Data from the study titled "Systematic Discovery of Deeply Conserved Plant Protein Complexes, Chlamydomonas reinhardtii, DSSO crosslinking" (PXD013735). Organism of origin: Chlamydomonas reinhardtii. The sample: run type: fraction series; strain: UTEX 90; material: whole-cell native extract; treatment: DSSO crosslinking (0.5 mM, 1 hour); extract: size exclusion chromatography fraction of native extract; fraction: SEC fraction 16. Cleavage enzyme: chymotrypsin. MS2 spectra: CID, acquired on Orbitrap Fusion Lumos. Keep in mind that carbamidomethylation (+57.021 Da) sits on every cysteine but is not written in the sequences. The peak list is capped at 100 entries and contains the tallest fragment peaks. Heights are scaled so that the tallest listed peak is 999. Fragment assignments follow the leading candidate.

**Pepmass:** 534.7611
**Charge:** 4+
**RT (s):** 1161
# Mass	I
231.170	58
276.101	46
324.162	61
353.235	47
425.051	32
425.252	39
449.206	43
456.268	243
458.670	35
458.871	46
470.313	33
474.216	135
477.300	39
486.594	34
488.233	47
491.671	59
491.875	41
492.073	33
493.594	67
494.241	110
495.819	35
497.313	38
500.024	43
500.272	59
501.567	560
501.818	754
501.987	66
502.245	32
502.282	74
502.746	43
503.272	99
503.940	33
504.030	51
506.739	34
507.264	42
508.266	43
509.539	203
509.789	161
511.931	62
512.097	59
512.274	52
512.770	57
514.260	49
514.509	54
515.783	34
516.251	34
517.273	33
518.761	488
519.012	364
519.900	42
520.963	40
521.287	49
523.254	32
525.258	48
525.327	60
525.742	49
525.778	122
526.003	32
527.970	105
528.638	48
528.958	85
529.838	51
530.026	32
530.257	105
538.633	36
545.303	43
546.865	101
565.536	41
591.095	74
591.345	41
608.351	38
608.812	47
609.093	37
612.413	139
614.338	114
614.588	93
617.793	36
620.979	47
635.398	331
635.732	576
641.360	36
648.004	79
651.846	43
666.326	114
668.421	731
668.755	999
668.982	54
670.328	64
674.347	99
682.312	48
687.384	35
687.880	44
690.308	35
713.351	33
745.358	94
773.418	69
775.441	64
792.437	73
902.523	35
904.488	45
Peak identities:
mz,ion
545.303,y(5)
674.347,y(6) +E
773.418,y(7) +V
515.783,y(9)++ +KE
608.812,y(11)++ +AD
666.326,y(12)++ +D
745.358,y(14)++ +SA
620.979,y(17)+++ +KKD
502.746,y(18)++++ +M[+15.9949]
276.101,b(3) +GAM[+15.9949]
324.162,b(6)++ +KKD
617.793,b(12)++
682.312,b(13)++ +E
488.233,b(14)+++ +V
668.982,b(19)+++
507.264,y(9)-NH3++
518.761,precursor-CH4SO++++
530.257,precursor-H2O++++
519.012,precursor-CH4SO++++ isotope
Proposed peptide: GAM[+15.9949]KKDSADADKEVEDRAAL
Confidence in the match: fairly confident
Molecular formula: C86H146N26O35S; Monoisotopic mass: 2135.0165 Da; Bonds covered: 11 of 19; Taxon: Chlamydomonas reinhardtii